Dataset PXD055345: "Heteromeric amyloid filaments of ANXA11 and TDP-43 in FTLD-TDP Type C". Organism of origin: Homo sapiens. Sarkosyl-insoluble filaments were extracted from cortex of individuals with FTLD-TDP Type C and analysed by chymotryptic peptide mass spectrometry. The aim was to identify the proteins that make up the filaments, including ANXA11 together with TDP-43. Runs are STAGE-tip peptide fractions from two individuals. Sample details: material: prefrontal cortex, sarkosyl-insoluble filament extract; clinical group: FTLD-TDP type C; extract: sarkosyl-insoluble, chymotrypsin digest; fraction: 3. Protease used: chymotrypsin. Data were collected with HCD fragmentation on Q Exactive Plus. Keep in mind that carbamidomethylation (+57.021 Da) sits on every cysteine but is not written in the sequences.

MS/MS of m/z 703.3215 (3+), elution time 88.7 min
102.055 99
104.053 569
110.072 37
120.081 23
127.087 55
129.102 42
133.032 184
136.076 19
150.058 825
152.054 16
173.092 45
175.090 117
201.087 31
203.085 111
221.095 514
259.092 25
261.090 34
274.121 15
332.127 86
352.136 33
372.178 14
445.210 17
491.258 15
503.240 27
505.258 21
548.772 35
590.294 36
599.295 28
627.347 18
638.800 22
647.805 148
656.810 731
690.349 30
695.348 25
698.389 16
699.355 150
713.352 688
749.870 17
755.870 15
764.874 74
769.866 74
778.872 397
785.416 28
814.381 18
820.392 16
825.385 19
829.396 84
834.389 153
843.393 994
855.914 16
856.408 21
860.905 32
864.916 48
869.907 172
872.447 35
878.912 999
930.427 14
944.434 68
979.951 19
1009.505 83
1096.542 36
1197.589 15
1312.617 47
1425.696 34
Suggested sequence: EELVRASSHSTDLMEAMAM
Conf.: 0.99
Modified residues: none
Monoisotopic mass: 2106.9384 Da
Precursor mass error: +2.0 ppm
Explained intensity: 87%
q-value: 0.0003
From protein: Isoform M1 of Pyruvate kinase PKM (PKM, P14618-2)
Position in protein: 396-414
Protein's organism: Homo sapiens
Specificity: one end was not made by the enzyme
Order not fixed by the main ion series: V4-R5
Labelled peaks:
a1 102.06
imm. M 104.05
imm. H 110.07
y1 150.06
int. EA-CO 173.09
int. EA 201.09
y2-H2O 203.09
y2 221.10
b2 259.09
int. ME 261.09
int. AMA 274.12
int. MEA 332.13
y3 352.14
b3 372.18
int. LMEA 445.21
b9^2+ 505.26
b10^2+ 548.77
b11-H2O^2+ 590.29
b11^2+ 599.30
b5 627.35
b12-H2O^2+ 647.81
b12^2+ 656.81
b6 698.39
b13^2+ 713.35
b14-H2O^2+ 769.87
b14^2+ 778.87
b7 785.42
b15-H2O^2+ 834.39
b15^2+ 843.39
b16-H2O^2+ 869.91
b8 872.45
b16^2+ 878.91
b17^2+ 944.43
b18^2+ 979.95
b9 1009.51
b10 1096.54
b11 1197.59
b12 1312.62
b13 1425.70